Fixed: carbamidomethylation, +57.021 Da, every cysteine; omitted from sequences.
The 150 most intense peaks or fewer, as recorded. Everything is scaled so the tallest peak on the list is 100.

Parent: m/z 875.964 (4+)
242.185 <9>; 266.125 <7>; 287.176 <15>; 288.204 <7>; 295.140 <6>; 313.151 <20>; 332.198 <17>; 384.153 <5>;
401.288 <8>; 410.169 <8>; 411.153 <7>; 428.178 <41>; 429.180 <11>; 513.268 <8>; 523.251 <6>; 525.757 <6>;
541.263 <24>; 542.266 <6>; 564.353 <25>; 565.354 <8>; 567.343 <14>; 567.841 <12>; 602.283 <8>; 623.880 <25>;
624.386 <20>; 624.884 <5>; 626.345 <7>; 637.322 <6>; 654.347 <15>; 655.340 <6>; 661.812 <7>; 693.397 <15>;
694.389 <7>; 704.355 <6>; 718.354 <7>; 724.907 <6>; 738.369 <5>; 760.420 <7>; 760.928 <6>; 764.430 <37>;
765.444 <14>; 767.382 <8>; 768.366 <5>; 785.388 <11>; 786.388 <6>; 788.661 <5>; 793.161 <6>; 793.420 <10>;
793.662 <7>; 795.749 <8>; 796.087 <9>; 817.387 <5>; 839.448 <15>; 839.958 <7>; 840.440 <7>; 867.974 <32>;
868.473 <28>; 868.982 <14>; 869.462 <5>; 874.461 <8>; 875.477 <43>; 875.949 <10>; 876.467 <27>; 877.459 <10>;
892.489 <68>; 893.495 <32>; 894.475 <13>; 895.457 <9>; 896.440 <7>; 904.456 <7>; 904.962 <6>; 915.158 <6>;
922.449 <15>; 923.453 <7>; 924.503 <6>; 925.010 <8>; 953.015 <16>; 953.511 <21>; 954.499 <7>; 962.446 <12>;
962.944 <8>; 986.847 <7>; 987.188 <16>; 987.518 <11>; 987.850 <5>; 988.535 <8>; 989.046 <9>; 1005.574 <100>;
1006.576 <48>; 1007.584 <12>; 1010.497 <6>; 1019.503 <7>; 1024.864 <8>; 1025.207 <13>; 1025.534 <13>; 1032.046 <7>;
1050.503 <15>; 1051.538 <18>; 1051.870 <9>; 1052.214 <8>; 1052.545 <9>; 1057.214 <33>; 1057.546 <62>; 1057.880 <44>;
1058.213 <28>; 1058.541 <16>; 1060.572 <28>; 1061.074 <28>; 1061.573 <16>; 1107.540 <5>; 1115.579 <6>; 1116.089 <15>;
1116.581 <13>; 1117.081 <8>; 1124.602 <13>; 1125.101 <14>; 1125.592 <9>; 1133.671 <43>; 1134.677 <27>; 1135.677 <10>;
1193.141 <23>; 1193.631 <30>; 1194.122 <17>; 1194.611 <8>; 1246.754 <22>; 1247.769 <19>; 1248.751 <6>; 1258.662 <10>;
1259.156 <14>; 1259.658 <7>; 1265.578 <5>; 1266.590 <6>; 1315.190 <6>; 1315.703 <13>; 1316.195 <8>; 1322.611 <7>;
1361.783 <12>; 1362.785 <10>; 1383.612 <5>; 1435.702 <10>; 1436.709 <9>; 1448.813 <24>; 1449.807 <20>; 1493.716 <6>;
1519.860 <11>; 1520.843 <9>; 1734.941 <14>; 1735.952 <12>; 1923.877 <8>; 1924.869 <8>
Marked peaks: 288.20 = y2 +LR, 401.29 = y3 +L, 564.35 = y4 +Y, 693.40 = y5 +E, 764.43 = y6 +A, 892.49 = y7 +Q, 1005.57 = y8 +I, 1133.67 = y9 +K, 567.34 = y9^2+, 1246.75 = y10 +I, 623.88 = y10^2+, 1361.78 = y11 +D, 1448.81 = y12 +S, 724.91 = y12^2+, 1519.86 = y13 +A, 760.42 = y13^2+, 1734.94 = y16 +GGT, 867.97 = y16^2+, 924.50 = y17^2+ +L, 953.02 = y18^2+ +G, 988.54 = y19^2+ +A, 1032.05 = y20^2+ +S, 1060.57 = y21^2+ +G, 1124.60 = y22^2+ +Q, 1193.14 = y23^2+ +H, 795.75 = y23^3+, 1258.66 = y24^2+ +M, 1315.19 = y25^2+ +L, 986.85 = y28^3+ +TDI, 1024.86 = y29^3+ +N, 1057.21 = y30^3+ +P, 793.16 = y30^4+, 332.20 = b3 +FAL, 1115.58 = y22-H2O^2+, 1116.09 = y22-NH3^2+, 242.19 = IK internal, 266.13 = HQ internal, 295.14 = PNT-H2O internal, 313.15 = PNT internal, 428.18 = PNTD internal, 541.26 = PNTDI internal, 654.35 = PNTDIL internal, 429.18 = PNTD internal isotope, 542.27 = PNTDI internal isotope, 565.35 = y4 isotope, 567.84 = y9^2+ isotope, 624.39 = y10^2+ isotope, 624.88 = y10^2+ 2nd isotope, 760.93 = y13^2+ isotope, 796.09 = y23^3+ isotope, 868.47 = y16^2+ isotope, 868.98 = y16^2+ 2nd isotope, 893.50 = y7 isotope, 925.01 = y17^2+ isotope, 953.51 = y18^2+ isotope, 987.19 = y28^3+ isotope, 987.52 = y28^3+ 2nd isotope, 987.85 = y28^3+ 3rd isotope, 1006.58 = y8 isotope, 1007.58 = y8 2nd isotope, 1025.21 = y29^3+ isotope, 1025.53 = y29^3+ 2nd isotope, 1057.55 = y30^3+ isotope, 1057.88 = y30^3+ 2nd isotope, 1058.21 = y30^3+ 3rd isotope, 1061.07 = y21^2+ isotope, 1061.57 = y21^2+ 2nd isotope, 1116.58 = y22-NH3^2+ isotope, 1117.08 = y22-NH3^2+ 2nd isotope, 1125.10 = y22^2+ isotope, 1134.68 = y9 isotope, 1135.68 = y9 2nd isotope, 1259.16 = y24^2+ isotope, 1259.66 = y24^2+ 2nd isotope, 1315.70 = y25^2+ isotope, 1316.20 = y25^2+ 2nd isotope, 1362.79 = y11 isotope, 1449.81 = y12 isotope, 1735.95 = y16 isotope
Likeliest peptide: FALPNTDILMHQGSAGLGGTASDIKIQAEYLLR
Conf.: 0.99
Other possibilities: none found
Mods: none
Chemical formula: C155H250N42O48S
Explained intensity: 68%
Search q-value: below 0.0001
Observed mass: 3499.827 Da

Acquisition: Species sampled: Streptomyces peucetius subsp. caesius. The peptides come from proteins digested with trypsin. Instrument = Q Exactive HF; fragmentation = HCD.